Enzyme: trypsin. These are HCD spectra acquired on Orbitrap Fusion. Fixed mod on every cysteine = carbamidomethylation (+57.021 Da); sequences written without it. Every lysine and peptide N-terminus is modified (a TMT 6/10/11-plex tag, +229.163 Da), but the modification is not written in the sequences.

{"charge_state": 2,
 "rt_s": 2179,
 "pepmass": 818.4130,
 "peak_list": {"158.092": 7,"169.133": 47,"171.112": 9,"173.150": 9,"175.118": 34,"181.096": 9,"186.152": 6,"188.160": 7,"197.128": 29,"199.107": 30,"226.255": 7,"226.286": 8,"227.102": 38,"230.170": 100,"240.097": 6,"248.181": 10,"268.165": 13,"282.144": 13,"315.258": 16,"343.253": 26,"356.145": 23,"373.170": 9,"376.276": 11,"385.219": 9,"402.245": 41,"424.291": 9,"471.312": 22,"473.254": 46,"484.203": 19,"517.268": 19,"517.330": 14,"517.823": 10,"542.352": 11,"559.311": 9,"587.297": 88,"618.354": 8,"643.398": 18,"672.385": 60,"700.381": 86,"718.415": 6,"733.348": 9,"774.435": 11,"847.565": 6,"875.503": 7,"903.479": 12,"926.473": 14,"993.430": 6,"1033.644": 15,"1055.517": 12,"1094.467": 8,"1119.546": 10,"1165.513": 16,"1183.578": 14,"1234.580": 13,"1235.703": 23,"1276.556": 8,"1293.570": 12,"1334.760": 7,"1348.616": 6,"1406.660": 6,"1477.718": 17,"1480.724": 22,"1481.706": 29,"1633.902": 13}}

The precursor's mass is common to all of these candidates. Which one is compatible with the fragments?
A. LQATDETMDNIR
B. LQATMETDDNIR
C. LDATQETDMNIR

Select B (LQATMETDDNIR). Looking at matched b and y ions, we get 14 for A, 17 for B and 6 for C.

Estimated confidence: 0.99
Explained peaks: 175.12 y1, 402.25 y3, 517.27 y4, 733.35 y6, 993.43 y8, 1094.47 y9, 1165.51 y10, 1293.57 y11, 343.25 b1, 471.31 b2, 542.35 b3, 643.40 b4, 774.44 b5, 903.48 b6, 1119.55 b8, 1234.58 b9, 1348.62 b10, 158.09 y1-NH3, 385.22 y3-NH3, 1276.56 y11-NH3, 315.26 a1, 230.17 cleaved tag